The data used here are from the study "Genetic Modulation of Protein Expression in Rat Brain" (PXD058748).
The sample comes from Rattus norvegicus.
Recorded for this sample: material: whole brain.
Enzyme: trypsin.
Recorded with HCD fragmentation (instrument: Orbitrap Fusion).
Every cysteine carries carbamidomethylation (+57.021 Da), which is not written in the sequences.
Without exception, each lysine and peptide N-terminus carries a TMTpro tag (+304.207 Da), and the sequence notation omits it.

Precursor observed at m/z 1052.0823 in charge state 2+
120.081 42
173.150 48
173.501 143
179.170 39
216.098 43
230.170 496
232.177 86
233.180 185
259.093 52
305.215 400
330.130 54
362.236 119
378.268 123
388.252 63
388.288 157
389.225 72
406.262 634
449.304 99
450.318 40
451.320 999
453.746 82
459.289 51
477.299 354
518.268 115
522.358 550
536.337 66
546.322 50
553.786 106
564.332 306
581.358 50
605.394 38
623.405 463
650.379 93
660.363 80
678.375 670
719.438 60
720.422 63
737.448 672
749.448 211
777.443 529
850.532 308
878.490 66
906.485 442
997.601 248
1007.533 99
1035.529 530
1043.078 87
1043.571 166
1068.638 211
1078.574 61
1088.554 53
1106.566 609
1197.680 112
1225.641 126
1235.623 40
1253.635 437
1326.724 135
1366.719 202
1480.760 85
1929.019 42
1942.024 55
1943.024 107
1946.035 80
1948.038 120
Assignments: 451.320: y1, 522.358: y2, 623.405: y3, 737.448: y4, 850.532: y5, 997.601: y6, 1068.638: y7, 1197.680: y8, 1326.724: y9, 406.262: b1, 477.299: b2, 564.332: b3, 678.375: b4, 777.443: b5, 906.485: b6, 1035.529: b7, 1106.566: b8, 1253.635: b9, 1366.719: b10, 1480.760: b11, 605.394: y3-H2O, 719.438: y4-H2O, 720.422: y4-NH3, 459.289: b2-H2O, 546.322: b3-H2O, 660.363: b4-H2O, 1088.554: b8-H2O, 1235.623: b9-H2O, 378.268: a1, 449.304: a2, 536.337: a3, 650.379: a4, 749.448: a5, 878.490: a6, 1007.533: a7, 1078.574: a8, 1225.641: a9, 1043.078: p-H2O++, 1043.571: p-NH3++, 216.098: internal NT, 259.093: internal EE, 330.130: internal EEA, 120.081: imm(F), 305.215: tag ion
Putative peptide: TASNVEEAFINTAK
Probability: 99%
Modifications: only the fixed ones; Precursor mass error: -0.2 ppm; Matched intensity: 83%; Source protein: Ras-related protein Rab-2A (Rab2a, P05712); Residues: 152-165; Precursor neutral mass: 2102.150 Da; Order taken from the database: none